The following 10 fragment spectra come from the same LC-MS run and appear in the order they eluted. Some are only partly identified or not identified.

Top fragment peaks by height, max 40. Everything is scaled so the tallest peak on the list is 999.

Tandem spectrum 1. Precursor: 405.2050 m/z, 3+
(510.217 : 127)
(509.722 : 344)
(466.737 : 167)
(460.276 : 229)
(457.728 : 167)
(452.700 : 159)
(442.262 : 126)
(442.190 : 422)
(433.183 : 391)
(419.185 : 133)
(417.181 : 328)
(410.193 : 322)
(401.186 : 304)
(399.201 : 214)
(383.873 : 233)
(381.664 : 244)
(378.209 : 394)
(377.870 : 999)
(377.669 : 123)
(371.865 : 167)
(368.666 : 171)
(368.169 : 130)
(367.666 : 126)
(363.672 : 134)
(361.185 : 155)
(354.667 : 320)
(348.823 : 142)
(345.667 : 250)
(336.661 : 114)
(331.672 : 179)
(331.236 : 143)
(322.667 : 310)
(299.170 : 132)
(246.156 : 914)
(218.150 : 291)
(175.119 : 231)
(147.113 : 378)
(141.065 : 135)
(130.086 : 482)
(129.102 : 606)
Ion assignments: 129.102 is y1-H2O, 130.086 is y1-NH3, 147.113 is y1, 218.150 is y2, 299.170 is y5++, 331.236 is y3, 368.666 is b6-H2O++, 377.669 is b6++, 383.873 is precursor-CH4SO+++, 399.201 is precursor-H2O+++, 433.183 is b3, 442.190 is b7++, 442.262 is y4-H2O, 460.276 is y4
Putative peptide: EM[Oxidation]RPSHEIAK
Assignment confidence: probable, 90%
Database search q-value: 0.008

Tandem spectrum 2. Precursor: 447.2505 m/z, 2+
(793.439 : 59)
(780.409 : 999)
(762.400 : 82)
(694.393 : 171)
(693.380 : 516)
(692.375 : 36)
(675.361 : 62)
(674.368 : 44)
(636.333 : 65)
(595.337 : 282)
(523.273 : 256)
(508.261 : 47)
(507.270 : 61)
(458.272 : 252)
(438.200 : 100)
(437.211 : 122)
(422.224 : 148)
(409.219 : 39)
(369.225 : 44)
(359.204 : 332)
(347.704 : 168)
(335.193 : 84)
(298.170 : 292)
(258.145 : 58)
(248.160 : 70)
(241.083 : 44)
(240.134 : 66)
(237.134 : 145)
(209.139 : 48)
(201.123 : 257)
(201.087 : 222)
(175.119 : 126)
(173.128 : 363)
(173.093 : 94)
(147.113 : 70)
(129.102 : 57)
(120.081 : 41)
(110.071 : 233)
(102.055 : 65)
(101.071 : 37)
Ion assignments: 129.102 is y1-H2O, 147.113 is y1, 173.128 is a2, 201.123 is b2, 240.134 is b3-H2O, 248.160 is y2, 258.145 is b3, 335.193 is y3, 422.224 is y4, 523.273 is y5, 675.361 is y7-H2O, 693.380 is y7, 762.400 is y8-H2O, 780.409 is y8
Putative peptide: ISGITSSTK
Assignment confidence: secure, 99%
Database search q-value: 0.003; Protein: Paramyosin (RvY_15115-1, A0A1D1VXA4); Protein positions: 9-17; Organism: Ramazzottius varieornatus

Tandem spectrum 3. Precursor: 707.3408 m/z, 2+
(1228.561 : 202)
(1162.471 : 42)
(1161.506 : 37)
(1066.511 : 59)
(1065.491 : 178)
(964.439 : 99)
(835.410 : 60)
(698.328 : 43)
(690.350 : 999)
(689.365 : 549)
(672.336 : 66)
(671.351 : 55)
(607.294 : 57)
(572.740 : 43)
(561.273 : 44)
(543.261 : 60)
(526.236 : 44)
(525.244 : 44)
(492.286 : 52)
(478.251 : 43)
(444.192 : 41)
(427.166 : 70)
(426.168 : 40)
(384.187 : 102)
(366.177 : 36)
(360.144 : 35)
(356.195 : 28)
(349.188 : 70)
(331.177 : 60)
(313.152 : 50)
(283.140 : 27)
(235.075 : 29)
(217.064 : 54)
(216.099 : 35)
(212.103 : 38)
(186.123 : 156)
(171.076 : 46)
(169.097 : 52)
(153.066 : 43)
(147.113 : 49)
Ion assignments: 147.113 is y1, 169.097 is b2-NH3, 186.123 is b2, 331.177 is b3-H2O, 349.188 is b3, 478.251 is y4, 561.273 is b5-H2O, 607.294 is y5, 698.328 is precursor-H2O++, 835.410 is y7, 964.439 is y8, 1065.491 is y9, 1228.561 is y10
Putative peptide: GKYTEEVETTEK
Assignment confidence: secure, 99%
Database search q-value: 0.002; Protein: KOW domain-containing protein (RvY_15405-1, A0A1D1VUT9); Protein positions: 135-146; Organism: Ramazzottius varieornatus

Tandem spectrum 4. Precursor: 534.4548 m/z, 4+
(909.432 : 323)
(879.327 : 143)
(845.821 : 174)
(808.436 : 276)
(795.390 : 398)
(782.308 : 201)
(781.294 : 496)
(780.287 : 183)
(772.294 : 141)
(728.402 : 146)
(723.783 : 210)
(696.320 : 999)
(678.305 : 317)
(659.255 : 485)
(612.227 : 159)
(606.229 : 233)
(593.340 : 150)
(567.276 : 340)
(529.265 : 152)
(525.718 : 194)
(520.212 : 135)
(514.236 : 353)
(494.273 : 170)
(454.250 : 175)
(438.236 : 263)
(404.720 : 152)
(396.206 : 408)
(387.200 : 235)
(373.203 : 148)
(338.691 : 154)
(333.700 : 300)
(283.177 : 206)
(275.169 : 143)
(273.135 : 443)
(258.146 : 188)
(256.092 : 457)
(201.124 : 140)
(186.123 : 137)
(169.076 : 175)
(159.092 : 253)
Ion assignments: no ion series assigned
Putative peptide: unassigned
Part of the spectrum fits: HKLDVTNVEEYQK (3+), giving 275.169 is y2, 438.236 is y3, 494.273 is b4, 567.276 is y4, 593.340 is b5, 696.320 is y5, 795.390 is y6, 808.436 is b7, 909.432 is y7

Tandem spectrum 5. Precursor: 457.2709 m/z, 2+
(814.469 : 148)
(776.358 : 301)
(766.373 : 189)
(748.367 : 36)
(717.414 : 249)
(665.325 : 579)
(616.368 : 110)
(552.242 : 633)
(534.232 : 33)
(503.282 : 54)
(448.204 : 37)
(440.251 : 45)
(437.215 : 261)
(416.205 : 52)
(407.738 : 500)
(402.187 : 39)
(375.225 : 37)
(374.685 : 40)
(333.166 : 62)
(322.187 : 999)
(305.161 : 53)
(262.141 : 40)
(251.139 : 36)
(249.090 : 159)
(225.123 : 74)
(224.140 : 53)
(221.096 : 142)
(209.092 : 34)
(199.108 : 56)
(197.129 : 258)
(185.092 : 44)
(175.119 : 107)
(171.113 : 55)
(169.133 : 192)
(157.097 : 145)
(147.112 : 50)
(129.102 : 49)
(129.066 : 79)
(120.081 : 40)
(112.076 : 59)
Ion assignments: 129.102 is y1-H2O, 147.112 is y1, 169.133 is a2, 197.129 is b2, 262.141 is y2, 375.225 is y3, 407.738 is y7++, 440.251 is internal PTIQ, 503.282 is y4, 616.368 is y5, 717.414 is y6, 814.469 is y7
Putative peptide: VPTIQIDK
Assignment confidence: secure, 99%
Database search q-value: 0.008; Protein: C-CAP/cofactor C-like domain-containing protein (RvY_16585-1, A0A1D1W6G6); Protein positions: 384-391; Organism: Ramazzottius varieornatus

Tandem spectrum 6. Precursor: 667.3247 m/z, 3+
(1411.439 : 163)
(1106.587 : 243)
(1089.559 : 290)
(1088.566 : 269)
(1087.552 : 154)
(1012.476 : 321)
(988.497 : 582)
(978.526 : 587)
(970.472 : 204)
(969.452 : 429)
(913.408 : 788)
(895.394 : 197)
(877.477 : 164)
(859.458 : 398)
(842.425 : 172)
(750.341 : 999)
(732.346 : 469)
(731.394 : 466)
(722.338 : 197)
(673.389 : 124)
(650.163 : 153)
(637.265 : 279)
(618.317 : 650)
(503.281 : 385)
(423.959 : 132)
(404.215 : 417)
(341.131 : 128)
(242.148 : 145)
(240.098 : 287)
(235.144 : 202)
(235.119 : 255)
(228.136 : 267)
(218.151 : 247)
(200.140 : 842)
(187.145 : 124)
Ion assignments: no ion series assigned
Putative peptide: no reliable match

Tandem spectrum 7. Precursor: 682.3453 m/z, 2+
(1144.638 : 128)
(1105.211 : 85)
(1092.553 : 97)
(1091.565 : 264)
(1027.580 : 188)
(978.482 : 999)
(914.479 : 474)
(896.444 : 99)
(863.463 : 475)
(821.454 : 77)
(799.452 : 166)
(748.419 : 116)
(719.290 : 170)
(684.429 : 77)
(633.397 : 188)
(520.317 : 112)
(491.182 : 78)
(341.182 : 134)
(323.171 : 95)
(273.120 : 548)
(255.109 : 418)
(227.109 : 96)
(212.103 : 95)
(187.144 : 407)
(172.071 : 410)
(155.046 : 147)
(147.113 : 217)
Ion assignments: no ion series assigned
Putative peptide: no reliable match

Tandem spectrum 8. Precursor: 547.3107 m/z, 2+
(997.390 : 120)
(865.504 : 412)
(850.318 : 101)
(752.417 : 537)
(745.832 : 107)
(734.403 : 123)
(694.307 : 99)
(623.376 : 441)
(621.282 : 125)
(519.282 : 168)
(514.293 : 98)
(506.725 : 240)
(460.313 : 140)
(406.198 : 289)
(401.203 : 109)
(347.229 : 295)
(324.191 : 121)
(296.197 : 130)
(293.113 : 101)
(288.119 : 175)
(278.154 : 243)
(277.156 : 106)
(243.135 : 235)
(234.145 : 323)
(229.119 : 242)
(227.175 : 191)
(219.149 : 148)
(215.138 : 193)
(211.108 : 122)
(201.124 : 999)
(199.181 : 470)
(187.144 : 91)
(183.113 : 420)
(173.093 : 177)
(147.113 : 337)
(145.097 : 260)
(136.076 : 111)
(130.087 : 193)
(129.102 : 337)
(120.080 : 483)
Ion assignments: 129.102 is y1-H2O, 130.087 is y1-NH3, 136.076 is imm Y, 147.113 is y1, 199.181 is internal LI-CO, 201.124 is a2, 211.108 is b2-H2O, 215.138 is internal IE-CO, 227.175 is internal LI, 229.119 is b2, 234.145 is y2, 243.135 is internal IE, 277.156 is internal YL, 293.113 is internal EY, 324.191 is b3-H2O, 347.229 is y3, 406.198 is internal IEY, 460.313 is y4, 519.282 is internal IEYL, 623.376 is y5, 734.403 is y6-H2O, 752.417 is y6, 865.504 is y7
Putative peptide: EVIEYLISK
Assignment confidence: uncertain, 50%
Other contenders: EVIEYLLSK - uncertain, 50%

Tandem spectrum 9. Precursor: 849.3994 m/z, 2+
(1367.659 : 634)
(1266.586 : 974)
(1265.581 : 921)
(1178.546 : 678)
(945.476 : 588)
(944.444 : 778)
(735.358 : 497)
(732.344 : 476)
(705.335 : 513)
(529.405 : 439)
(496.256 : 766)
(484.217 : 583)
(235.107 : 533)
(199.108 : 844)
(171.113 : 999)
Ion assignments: 171.113 is internal GI, 199.108 is internal PT, 235.107 is b2, 496.256 is y3, 732.344 is y12++, 944.444 is y7, 1178.546 is y9, 1265.581 is y10, 1266.586 is y10 isotope
Putative peptide: YAPTSSFYDGIYWK
Assignment confidence: probable, 90%
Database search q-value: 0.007; Protein: Fibrinogen C-terminal domain-containing protein (RvY_04337-1, A0A1D1UY50); Protein positions: 245-258; Organism: Ramazzottius varieornatus

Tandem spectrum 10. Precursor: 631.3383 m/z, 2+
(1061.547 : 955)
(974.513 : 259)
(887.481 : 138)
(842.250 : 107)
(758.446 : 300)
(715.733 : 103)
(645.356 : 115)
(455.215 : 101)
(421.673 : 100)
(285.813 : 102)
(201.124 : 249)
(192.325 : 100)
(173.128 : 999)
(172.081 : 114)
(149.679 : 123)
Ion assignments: 173.128 is a2, 201.124 is b2, 645.356 is y5, 758.446 is y6, 887.481 is y7, 974.513 is y8, 1061.547 is y9
Putative peptide: SISSEIDELLR
Assignment confidence: probable, 95%
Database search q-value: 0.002; Protein: Laminin subunit beta-1 (RvY_04999-1, A0A1D1V080); Protein positions: 1736-1746; Organism: Ramazzottius varieornatus

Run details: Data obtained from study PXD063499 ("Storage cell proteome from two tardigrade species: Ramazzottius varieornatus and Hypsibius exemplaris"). The study covers Ramazzottius varieornatus and Hypsibius exemplaris. Recorded for this sample: material: storage cells; treatment: starved 48 h. Proteins were subjected to digestion with trypsin. Mass spectrometer Orbitrap Exploris 480, fragmentation HCD.